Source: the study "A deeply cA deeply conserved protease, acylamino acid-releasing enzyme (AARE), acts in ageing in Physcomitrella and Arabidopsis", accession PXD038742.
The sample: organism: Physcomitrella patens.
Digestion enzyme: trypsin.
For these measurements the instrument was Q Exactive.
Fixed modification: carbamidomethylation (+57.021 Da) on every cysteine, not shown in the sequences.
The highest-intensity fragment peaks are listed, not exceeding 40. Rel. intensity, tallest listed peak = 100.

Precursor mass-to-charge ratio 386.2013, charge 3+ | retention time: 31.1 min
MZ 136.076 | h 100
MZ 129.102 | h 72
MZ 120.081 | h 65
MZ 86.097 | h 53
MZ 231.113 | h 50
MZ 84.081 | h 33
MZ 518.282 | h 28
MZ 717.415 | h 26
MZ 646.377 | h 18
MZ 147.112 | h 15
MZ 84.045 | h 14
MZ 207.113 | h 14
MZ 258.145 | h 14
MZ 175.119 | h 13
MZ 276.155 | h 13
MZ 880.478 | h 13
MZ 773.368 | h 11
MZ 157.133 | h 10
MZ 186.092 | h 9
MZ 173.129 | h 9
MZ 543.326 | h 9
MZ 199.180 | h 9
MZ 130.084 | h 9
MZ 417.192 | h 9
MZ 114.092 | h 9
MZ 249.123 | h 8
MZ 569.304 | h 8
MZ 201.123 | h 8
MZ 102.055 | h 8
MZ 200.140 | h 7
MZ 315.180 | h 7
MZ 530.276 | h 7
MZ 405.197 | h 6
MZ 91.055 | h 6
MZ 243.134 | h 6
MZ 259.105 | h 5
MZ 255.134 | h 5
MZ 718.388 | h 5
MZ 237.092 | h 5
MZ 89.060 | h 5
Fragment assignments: 84.045 = E-H2O immonium, 84.081 = K-NH3 immonium, 86.097 = L/I immonium, 102.055 = a1, 120.081 = F immonium, 129.102 = y1-H2O, 130.084 = y1-NH3, 136.076 = Y immonium, 147.112 = y1, 200.140 = internal AK, 243.134 = internal LE, 249.123 = a2, 258.145 = y2-H2O, 259.105 = b2-H2O, 276.155 = y2, 315.180 = y5-NH3++, 405.197 = y3, 518.282 = y4, 646.377 = y5, 717.415 = y6, 880.478 = y7
Suggested sequence: EFYAKLEEK
Posterior probability: 99%
Competing matches: none found
PTMs: none; Formula: C54H81N11O17; Theoretical neutral mass: 1155.5812 Da; Error: +0.8 ppm; Intensity explained: 72%; Cleavages seen: 7 of 8; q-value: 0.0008; Neutral mass: 1155.582 Da; Residues the ladder does not order: E1-F2